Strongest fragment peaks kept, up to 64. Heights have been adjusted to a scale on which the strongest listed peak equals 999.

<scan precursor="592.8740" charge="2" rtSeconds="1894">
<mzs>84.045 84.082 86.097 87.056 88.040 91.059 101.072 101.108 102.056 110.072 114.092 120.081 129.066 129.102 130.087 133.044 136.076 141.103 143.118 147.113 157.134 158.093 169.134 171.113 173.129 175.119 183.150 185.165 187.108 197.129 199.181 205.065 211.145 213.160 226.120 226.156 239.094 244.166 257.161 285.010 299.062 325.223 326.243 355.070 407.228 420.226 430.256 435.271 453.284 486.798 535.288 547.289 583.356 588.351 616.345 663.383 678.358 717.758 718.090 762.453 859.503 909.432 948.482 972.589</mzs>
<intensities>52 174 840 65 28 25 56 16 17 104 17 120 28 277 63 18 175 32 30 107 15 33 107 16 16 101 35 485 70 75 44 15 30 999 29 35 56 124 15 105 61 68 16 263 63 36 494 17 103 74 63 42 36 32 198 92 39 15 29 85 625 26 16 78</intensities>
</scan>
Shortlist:
* VLIPVKQYPK (0.99)
Mods: none; Share of listed intensity explained: 78%; Measured neutral mass: 1183.733 Da; Residues the ladder does not order: V1-L2
Matched peaks:
* 147.113 = y1
* 244.166 = y2
* 407.228 = y3
* 535.288 = y4
* 663.383 = y5
* 762.453 = y6
* 859.503 = y7
* 430.256 = y7++
* 972.589 = y8
* 486.798 = y8++
* 213.160 = b2
* 326.243 = b3
* 129.102 = y1-H2O
* 130.087 = y1-NH3
* 226.156 = y2-H2O
* 185.165 = a2
* 169.134 = int. PV-CO
* 183.150 = int. IP-CO
* 197.129 = int. PV
* 211.145 = int. IP
* 257.161 = int. KQ
* 325.223 = int. PVK
* 420.226 = int. KQY
* 453.284 = int. PVKQ
* 616.345 = int. PVKQY
* 84.045 = Q-NH3 immonium
* 84.082 = K-NH3 immonium
* 86.097 = L/I immonium
* 101.072 = Q immonium
* 101.108 = K immonium
* 136.076 = Y immonium

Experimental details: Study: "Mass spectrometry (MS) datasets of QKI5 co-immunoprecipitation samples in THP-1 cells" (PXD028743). Derived from Homo sapiens. Sample details: strain: THP-1; material: nuclear lysate; treatment: anti-QKI5 immunoprecipitation. Digestion: trypsin. Spectra from Q Exactive, fragmentation method HCD.